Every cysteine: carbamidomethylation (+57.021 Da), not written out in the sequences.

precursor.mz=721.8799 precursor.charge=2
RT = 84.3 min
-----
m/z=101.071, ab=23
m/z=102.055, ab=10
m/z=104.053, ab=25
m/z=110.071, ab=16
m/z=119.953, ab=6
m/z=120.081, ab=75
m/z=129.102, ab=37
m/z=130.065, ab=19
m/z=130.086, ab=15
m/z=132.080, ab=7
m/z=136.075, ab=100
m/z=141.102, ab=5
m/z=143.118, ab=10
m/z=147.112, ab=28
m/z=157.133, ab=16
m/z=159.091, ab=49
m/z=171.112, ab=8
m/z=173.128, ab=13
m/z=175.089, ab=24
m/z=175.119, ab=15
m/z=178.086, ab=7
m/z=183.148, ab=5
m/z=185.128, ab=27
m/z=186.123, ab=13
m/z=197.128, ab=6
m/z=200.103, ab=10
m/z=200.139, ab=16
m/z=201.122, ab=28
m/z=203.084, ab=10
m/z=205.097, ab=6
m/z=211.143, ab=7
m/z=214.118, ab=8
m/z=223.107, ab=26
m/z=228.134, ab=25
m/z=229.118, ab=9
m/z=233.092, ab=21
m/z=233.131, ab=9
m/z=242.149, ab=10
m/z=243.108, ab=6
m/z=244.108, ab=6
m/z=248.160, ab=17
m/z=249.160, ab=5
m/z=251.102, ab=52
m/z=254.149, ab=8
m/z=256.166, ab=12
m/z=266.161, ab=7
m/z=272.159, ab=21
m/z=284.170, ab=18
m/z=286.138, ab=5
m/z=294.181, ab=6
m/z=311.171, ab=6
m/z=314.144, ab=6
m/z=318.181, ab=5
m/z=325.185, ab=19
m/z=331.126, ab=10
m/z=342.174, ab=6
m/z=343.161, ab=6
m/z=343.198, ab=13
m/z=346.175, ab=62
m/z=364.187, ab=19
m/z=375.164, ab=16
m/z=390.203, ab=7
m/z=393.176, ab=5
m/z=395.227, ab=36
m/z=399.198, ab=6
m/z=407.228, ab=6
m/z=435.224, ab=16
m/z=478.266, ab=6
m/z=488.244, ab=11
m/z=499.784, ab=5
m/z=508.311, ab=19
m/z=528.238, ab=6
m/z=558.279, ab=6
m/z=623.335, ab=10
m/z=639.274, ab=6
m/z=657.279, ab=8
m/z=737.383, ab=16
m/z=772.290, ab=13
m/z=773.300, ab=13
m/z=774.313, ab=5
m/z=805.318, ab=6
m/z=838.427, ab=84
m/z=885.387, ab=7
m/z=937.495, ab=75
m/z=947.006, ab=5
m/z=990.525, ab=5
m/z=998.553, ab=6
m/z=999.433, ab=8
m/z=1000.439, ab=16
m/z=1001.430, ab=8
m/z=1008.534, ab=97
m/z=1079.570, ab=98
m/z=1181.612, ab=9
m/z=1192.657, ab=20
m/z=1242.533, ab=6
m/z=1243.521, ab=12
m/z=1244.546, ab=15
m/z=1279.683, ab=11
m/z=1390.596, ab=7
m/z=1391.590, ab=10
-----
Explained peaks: 136.075 is Y immonium | 1079.570 is y10 | 1008.534 is y9 | 838.427 is y7 | 937.495 is y8 | 120.081 is F immonium | 346.175 is b3-H2O | 251.102 is b2 | 129.102 is y1-H2O | 395.227 is y3 | 147.112 is y1 | 201.122 is int(SI) | 185.128 is int(IA) | 223.107 is a2 | 272.159 is int(SIA) | 233.092 is b2-H2O | 1192.657 is y11 | 364.187 is b3 | 508.311 is y4 | 248.160 is y2 | 157.133 is int(IA-CO) | 737.383 is y6 | 435.224 is b4 | 130.086 is y1-NH3 | 173.128 is int(SI-CO) | 343.198 is int(SIAA) | 256.166 is int(IAA) | 1279.683 is y12 | 488.244 is b5-H2O | 143.118 is int(AV-CO) | 331.126 is int(TND) | 623.335 is y5 | 242.149 is int(AAV) | 229.118 is int(DI) | 254.149 is int(SIA-H2O) | 171.112 is int(AV) | 407.228 is a4 | 343.161 is int(NDI) | 990.525 is y9-H2O
Top hit: YSIAAVTNDIFTK
Reliability: secure, 99%
Modified residues: none; Precursor error: -0.0 ppm; Protein's organism: Marchantia polymorpha; Residues the ladder does not order: none
Probably mixed in: MAQNLNVFGWNLDEEDHK (3+), giving 203.084 is b2 | 284.170 is y2 | 399.198 is y3 | 528.238 is y4 | 657.279 is y5 | 885.387 is y7 | 999.433 is y8 | 1242.533 is y10

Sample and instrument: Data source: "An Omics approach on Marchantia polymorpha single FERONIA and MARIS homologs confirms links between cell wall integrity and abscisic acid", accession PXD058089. Organism: Marchantia polymorpha. Thalli with rhizoids ground, urea/DTT extraction, chloroform-methanol precipitation, trypsin digest; pooled library SCX StageTip fractionation; EASY-nLC 1200 C18 nanoLC, Q Exactive Plus, data-dependent Top15 HCD. Sample conditions: run type: fraction series; material: thallus with rhizoids; pooled conditions: Tak-1, Tak-2, Mpfer-1, Mpmri-1; extract: strong cation exchange fractionation; fraction: SCX fraction 8. Cleaved with trypsin. The fragmentation method was HCD, and the measurements were made on Q Exactive Plus.